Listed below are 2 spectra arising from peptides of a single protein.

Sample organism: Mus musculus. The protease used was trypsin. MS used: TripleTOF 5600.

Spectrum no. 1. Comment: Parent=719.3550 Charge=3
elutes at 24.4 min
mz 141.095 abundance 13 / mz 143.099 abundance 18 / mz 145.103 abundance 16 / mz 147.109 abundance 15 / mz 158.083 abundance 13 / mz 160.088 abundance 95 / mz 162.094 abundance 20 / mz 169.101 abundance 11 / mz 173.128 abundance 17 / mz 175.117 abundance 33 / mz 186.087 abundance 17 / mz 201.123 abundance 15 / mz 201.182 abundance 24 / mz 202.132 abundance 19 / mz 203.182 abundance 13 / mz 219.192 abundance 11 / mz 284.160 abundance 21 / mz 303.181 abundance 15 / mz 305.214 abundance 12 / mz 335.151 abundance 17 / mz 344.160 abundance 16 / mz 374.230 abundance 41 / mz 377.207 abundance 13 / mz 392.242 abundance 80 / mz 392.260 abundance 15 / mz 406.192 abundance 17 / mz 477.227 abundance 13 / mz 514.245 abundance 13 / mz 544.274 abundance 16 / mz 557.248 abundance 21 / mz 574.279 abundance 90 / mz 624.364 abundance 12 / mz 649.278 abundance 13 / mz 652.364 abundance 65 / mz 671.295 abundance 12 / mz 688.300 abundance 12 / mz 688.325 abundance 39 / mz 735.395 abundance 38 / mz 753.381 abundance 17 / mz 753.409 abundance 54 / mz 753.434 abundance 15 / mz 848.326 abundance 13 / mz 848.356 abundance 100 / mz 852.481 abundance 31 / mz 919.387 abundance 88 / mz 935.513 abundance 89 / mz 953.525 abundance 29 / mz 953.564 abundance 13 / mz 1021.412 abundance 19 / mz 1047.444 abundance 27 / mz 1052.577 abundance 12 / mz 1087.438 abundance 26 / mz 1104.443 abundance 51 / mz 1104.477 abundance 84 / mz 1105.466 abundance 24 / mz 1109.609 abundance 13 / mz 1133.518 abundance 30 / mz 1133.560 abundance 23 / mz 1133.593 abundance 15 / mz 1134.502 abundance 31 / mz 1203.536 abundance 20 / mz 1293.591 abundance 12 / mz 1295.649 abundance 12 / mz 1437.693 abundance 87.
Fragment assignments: internal TV-CO 173.128, y1 175.117, internal GQ 186.087, internal TV 201.123, cleaved tag 305.214, y2 335.151, b1 392.242, y3 406.192, y4 477.227, y5-NH3 557.248, y5 574.279, a3 624.364, b3 652.364, y6-NH3 671.295, y6 688.325, b4-H2O 735.395, b4 753.409, y7 848.356, b5 852.481, y8 919.387, b6-H2O 935.513, b6 953.525, y9 1047.444, b7 1052.577, y10-NH3 1087.438, y10 1104.477, b8 1109.609, y11 1203.536
Sequence: (itraq8)-SPYTVTVGQAC(cam)NPAAC(cam)R
Certainty: 99%

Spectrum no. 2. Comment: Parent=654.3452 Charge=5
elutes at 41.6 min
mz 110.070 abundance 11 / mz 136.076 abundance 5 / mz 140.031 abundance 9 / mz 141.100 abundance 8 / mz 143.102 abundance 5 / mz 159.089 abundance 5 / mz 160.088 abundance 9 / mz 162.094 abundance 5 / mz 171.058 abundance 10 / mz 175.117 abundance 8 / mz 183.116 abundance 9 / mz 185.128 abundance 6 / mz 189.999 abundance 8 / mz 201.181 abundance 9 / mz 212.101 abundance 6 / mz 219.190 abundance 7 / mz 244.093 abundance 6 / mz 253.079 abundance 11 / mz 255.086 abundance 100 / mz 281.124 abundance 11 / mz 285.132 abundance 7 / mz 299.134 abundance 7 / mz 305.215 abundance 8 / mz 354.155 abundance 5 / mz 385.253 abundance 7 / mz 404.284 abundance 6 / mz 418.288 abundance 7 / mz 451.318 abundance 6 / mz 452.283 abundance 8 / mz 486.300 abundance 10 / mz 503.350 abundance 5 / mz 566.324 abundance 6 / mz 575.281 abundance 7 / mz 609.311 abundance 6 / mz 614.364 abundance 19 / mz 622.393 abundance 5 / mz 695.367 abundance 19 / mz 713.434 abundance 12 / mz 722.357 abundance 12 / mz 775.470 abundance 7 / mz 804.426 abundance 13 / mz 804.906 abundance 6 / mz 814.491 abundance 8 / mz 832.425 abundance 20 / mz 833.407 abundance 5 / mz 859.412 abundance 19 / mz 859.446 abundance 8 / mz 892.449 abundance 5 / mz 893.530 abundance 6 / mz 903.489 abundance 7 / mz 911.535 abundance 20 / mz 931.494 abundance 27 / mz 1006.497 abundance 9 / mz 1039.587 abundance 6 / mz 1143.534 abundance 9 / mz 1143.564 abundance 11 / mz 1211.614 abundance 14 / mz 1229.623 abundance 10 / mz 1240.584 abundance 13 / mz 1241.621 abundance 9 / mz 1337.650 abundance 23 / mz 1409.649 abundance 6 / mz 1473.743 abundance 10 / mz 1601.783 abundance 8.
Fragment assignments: imm. H 110.070, y1 175.117, internal GGE 244.093, internal PNS-H2O 281.124, internal PNS 299.134, cleaved tag 305.215, y3 385.253, b1 452.283, y4 486.300, b3 566.324, y5 614.364, b4 695.367, y6 713.434, a5 804.426, y7 814.491, b5 832.425, b14-H2O++ 892.449, y8-H2O 893.530, y8 911.535, b6 931.494, y9 1039.587, y11 1211.614, b9 1229.623, b11 1473.743, b12 1601.783
Sequence: (itraq8)-FGGEHVPNSPFQVTALAGDQPTVQTPLR
Certainty: 99%

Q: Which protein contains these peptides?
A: Filamin-A (Flna, Q8BTM8).